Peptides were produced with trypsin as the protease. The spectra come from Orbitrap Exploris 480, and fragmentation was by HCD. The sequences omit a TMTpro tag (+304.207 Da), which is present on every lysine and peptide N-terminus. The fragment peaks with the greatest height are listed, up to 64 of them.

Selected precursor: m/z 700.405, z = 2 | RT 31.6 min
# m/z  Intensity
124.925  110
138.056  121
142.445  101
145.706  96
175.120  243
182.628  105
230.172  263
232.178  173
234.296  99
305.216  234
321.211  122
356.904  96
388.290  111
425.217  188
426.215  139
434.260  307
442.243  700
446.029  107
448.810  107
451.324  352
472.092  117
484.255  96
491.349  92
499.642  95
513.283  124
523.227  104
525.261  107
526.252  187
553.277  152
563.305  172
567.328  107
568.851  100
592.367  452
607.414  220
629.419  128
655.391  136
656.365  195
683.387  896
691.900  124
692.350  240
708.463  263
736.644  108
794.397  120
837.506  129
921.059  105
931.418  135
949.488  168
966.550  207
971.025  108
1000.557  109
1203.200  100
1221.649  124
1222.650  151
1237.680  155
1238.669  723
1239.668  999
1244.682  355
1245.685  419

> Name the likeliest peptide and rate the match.
EEETGVK
Reliability: 95%

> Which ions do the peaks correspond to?
y1 = 451.324; y3 = 607.414; y4 = 708.463; y5 = 837.506; y6 = 966.550; b1 = 434.260; b2 = 563.305; b3 = 692.350; b6 = 949.488; intact tag = 305.216

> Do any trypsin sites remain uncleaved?
Zero.

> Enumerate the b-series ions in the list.
b1, b2, b3 and b6.